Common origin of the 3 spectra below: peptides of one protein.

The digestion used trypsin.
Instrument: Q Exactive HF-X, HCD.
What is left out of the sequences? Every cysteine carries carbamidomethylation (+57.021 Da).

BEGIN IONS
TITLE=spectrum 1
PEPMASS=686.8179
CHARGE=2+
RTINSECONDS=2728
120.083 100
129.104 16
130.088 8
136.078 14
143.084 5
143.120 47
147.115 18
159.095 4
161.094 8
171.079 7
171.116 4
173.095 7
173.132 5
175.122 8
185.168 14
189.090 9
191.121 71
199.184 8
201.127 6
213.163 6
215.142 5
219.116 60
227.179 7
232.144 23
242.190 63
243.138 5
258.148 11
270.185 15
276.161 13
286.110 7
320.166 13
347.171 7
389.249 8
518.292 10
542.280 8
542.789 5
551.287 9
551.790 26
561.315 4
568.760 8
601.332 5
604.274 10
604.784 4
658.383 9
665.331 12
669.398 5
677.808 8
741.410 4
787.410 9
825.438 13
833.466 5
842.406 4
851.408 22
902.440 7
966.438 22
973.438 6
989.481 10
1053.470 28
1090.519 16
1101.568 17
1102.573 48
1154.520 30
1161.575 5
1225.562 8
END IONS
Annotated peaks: 120.083 (imm(F)), 129.104 (y1-18), 130.088 (y1-17), 147.115 (y1), 159.095 (imm(W)), 161.094 (internal-TS-28), 171.079 (internal-TS-18), 173.095 (internal-AT), 189.090 (internal-TS), 191.121 (a2), 215.142 (internal-EI-28), 219.116 (b2), 243.138 (internal-EI), 258.148 (y2-18), 276.161 (y2), 320.166 (b3), 389.249 (y3), 518.292 (y4), 568.760 (y9-18^2), 601.332 (y5-64), 604.274 (y10-18^2), 665.331 (y5), 677.808 (parent-18^2), 787.410 (y6-64), 851.408 (y6), 902.440 (y7-64), 966.438 (y7), 1053.470 (y8), 1090.519 (y9-64), 1154.520 (y9), 1225.562 (y10)
Peptide: FATSDWM[Oxidation]EIEK (prob. 99%)

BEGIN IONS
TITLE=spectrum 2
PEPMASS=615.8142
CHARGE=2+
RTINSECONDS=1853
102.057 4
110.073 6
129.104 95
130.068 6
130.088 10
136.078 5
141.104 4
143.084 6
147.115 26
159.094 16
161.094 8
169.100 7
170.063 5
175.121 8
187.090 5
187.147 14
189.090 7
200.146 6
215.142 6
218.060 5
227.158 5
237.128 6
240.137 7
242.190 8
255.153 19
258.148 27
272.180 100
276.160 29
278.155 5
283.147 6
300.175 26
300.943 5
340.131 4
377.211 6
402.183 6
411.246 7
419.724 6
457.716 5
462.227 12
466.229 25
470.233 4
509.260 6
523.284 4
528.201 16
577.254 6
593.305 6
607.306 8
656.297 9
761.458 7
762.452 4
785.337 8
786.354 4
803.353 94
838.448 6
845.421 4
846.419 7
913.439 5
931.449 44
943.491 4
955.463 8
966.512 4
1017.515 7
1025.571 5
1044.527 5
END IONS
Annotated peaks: 102.057 (imm(E)), 129.104 (y1-18), 130.088 (y1-17), 147.115 (y1), 159.094 (imm(W)), 242.190 (internal-IK), 258.148 (y2-18), 272.180 (a2), 276.160 (y2), 300.175 (b2), 402.183 (y7^2), 411.246 (b3-17), 457.716 (y8-17^2), 462.227 (y4), 466.229 (y8^2), 470.233 (internal-KPED), 528.201 (internal-PEDAD), 577.254 (y5), 607.306 (parent-17^2), 785.337 (y7-18), 803.353 (y7), 913.439 (y8-18), 931.449 (y8), 955.463 (b8), 1044.527 (y9)
Peptide: WIKPEDADEK (prob. 99%)

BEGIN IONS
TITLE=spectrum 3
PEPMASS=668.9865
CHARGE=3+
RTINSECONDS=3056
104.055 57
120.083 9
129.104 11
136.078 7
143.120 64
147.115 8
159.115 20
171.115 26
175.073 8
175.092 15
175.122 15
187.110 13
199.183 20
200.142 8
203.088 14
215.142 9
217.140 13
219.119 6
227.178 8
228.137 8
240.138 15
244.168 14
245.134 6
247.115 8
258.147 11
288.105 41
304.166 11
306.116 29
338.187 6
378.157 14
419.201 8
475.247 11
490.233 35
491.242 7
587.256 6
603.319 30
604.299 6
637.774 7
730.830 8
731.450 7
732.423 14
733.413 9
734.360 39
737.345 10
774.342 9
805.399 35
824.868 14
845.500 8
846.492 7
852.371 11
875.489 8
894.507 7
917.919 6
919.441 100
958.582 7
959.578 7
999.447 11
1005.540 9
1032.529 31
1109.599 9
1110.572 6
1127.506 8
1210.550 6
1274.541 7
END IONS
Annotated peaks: 104.055 (imm(M)), 120.083 (imm(F)), 136.078 (imm(Y)), 143.120 (a2), 171.115 (b2), 175.122 (y1), 240.138 (b3-18), 258.147 (b3), 338.187 (y2), 475.247 (y3), 637.774 (y9^2), 730.830 (y11^2), 737.345 (y5), 774.342 (y12^2), 824.868 (y13^2), 852.371 (y6), 917.919 (y15^2), 999.447 (y7), 1127.506 (y8), 1210.550 (y9-64), 1274.541 (y9)
Peptide: GISVTSSVM[Oxidation]QFDFDHYR (prob. 99%)
Likely co-fragmented peptide: SSMINAMLGEER (2+, m/z 669.32): 175.073 (b2), 304.166 (y2), 306.116 (b3), 419.201 (b4), 490.233 (y4), 603.319 (y5), 734.360 (y6), 805.399 (y7), 919.441 (y8), 1032.529 (y9)

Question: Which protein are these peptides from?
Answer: Peptide chain release factor 3 (prfC, A0A1D2K1X5, Brochothrix thermosphacta).

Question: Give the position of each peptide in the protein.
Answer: FATSDWMEIEK (53-63), GISVTSSVMQFDFDHYR (66-82), WIKPEDADEK (473-482).

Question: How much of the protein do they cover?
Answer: Covered: 38 of 524 residues = 7%.